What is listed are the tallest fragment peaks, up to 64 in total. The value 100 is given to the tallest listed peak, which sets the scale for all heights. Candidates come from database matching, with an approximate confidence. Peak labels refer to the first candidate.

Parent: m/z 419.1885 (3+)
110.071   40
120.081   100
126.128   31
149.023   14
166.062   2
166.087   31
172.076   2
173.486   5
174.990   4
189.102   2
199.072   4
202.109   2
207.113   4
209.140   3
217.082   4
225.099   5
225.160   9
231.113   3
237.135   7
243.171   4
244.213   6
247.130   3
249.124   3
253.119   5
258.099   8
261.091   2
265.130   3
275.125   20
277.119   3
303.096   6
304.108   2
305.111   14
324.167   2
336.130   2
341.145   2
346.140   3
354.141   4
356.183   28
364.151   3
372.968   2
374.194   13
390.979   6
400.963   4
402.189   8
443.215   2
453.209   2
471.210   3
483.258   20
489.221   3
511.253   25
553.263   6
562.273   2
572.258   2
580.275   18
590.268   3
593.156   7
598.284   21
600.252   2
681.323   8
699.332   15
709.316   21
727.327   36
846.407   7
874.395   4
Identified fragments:
- imm(H), 110.071
- imm(F), 120.081
- y1, 166.087
- int SE-H2O, 199.072
- int HV-CO, 209.140
- int SE, 217.082
- int HS, 225.099
- int HV, 237.135
- a2, 247.130
- int EF-CO, 249.124
- y2, 253.119
- b2, 275.125
- int EF, 277.119
- int VHS, 324.167
- int HSE-H2O, 336.130
- int HSE, 354.141
- b3-H2O, 356.183
- y3-H2O, 364.151
- b3, 374.194
- int VHSE, 453.209
- a4, 483.258
- b4, 511.253
- b5-H2O, 580.275
- b5, 598.284
- a6, 699.332
- b6-H2O, 709.316
- b6, 727.327
- a7, 846.407
- b7, 874.395
ID: HHVHSEFESF (confidence 99%)
Modifications: none
Monoisotopic mass: 1254.5418 Da
Intensity explained: 71%

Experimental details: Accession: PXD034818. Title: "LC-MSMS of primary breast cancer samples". The sample analysed here came from Homo sapiens. Experimental condition: material: primary breast tumour tissue; clinical group: breast cancer; treatment: none (no chemotherapy before resection); extract: MHC class I-associated peptides. No protease step here; the peptides were measured undigested. Instrument used: Orbitrap Fusion.